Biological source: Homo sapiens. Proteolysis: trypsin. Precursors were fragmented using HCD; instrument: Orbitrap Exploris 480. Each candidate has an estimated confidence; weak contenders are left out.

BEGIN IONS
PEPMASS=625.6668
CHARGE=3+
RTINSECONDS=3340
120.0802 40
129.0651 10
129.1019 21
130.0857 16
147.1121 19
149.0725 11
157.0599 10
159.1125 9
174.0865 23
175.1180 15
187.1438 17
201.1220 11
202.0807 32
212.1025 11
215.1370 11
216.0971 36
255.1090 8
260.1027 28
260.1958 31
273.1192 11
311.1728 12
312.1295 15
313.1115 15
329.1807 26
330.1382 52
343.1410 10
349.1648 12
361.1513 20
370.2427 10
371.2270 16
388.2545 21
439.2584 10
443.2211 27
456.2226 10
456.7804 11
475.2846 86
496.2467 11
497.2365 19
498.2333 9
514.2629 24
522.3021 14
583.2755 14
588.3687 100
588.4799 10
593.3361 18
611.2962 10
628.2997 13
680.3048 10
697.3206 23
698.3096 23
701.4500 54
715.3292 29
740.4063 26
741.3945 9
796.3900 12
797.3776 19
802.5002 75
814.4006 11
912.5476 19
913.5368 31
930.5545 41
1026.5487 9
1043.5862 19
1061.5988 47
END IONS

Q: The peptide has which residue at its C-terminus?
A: Lysine, K.

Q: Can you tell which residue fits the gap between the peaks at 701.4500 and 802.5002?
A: Here the gap is 101.0502, a match for threonine (T) with its residue mass of 101.0477.

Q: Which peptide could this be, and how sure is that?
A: NSQLANSVMQTLLSQLK 0.99

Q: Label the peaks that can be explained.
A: 588.3687 (y5), 475.2846 (y4), 802.5002 (y7), 701.4500 (y6), 330.1382 (b3), 1061.5988 (y9), 930.5545 (y8), 216.0971 (int SQ), 202.0807 (b2), 260.1958 (y2), 913.5368 (y8-NH3), 715.3292 (b7), 260.1027 (int MQ), 443.2211 (b4), 329.1807 (int SQL), 514.2629 (b5), 698.3096 (b7-NH3), 697.3206 (b7-H2O), 174.0865 (a2), 129.1019 (y1-H2O), 388.2545 (y3), 361.1513 (int MQT), 147.1121 (y1), 1043.5862 (y9-H2O), 797.3776 (b8-NH3), 497.2365 (b5-NH3), 912.5476 (y8-H2O), 187.1438 (int TL-CO), 371.2270 (y3-NH3), 130.0857 (y1-NH3), 312.1295 (b3-H2O), 313.1115 (b3-NH3), 522.3021 (y9-H2O²⁺), 628.2997 (b6), 796.3900 (b8-H2O), 273.1192 (int ANS), 814.4006 (b8), 456.7804 (y8-H2O²⁺), 215.1370 (int TL), 201.1220 (int LS), 496.2467 (b5-H2O), 370.2427 (y3-H2O), 343.1410 (int MQT-H2O), 255.1090 (int ANS-H2O)